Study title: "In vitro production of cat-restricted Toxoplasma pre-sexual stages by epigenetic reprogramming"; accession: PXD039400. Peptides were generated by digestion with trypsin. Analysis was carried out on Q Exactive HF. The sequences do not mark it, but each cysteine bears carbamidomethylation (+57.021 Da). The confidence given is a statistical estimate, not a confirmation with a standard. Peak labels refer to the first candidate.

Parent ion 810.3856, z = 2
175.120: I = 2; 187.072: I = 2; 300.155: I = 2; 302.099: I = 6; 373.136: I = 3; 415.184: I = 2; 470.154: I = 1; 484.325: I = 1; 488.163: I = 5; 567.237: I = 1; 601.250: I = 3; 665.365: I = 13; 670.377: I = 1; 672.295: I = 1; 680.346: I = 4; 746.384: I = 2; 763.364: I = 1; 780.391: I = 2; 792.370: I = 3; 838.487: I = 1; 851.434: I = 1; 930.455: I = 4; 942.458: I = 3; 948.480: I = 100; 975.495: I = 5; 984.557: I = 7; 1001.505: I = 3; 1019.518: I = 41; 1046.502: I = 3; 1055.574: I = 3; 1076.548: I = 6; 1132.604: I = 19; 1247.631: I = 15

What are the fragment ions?
175.120 y1 +R
665.365 y5
780.391 y6 +D
851.434 y7 +A
948.480 y8 +P
1019.518 y9 +A
1132.604 y10 +L
1247.631 y11 +D
187.072 b2 +DA
302.099 b3 +D
373.136 b4 +A
488.163 b5 +D
601.250 b6 +L
763.364 y6-NH3
1001.505 y9-H2O
470.154 b5-H2O
300.155 int. ADL
415.184 int. DADL

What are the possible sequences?
DADADLAPADTFLER, 99%

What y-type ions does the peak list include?
y1, y5, y6, y7, y8, y9, y10 and y11.

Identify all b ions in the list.
b2, b3, b4, b5 and b6.